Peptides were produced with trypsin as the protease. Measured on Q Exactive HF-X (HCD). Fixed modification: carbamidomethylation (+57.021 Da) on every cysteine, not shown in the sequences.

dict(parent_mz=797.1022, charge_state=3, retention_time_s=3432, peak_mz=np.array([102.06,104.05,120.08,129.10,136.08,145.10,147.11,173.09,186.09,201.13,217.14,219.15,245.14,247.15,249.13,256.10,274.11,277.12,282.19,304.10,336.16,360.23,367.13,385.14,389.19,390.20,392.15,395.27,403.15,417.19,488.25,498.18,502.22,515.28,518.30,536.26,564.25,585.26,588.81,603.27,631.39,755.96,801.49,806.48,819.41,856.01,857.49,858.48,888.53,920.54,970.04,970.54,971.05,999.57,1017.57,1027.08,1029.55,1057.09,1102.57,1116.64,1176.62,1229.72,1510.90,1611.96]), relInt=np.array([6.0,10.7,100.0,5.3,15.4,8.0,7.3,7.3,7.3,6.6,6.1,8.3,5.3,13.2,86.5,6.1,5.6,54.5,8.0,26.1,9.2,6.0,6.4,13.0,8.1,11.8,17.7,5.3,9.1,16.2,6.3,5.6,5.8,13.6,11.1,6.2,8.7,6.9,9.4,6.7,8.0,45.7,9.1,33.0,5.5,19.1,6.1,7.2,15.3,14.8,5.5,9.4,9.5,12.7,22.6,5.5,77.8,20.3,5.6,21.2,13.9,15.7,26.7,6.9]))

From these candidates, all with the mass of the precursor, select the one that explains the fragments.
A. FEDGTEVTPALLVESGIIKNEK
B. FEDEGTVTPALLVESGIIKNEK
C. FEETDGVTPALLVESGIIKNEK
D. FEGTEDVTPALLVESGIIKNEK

(A)

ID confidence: firm
What each peak is: {"imm(E)": 102.06, "imm(F)": 120.08, "y1-H2O+": 129.10, "y1+": 147.11, "internal VT": 201.13, "a2+": 249.13, "internal DGT-H2O": 256.10, "internal DGT": 274.11, "b2+": 277.12, "internal PAL": 282.19, "y3+": 390.20, "b3+": 392.15, "internal PALL": 395.27, "internal EDGT": 403.15, "y4+": 518.30, "y5+": 631.39, "y14++": 755.96, "y7+": 801.49, "y15++": 806.48, "y16++": 856.01, "y8+": 888.53, "y17++": 920.54, "y18++": 971.05, "y19++": 999.57, "y9+": 1017.57, "y20++": 1057.09, "y10+": 1116.64, "y11+": 1229.72, "y14+": 1510.90, "y15+": 1611.96}
Probable co-eluting peptide: GDMLFPIDQVASSGR (2+), giving b3+ 304.10, b4+ 417.19, b5+ 564.25, y8+ 819.41, y10+ 1029.55, y11+ 1176.62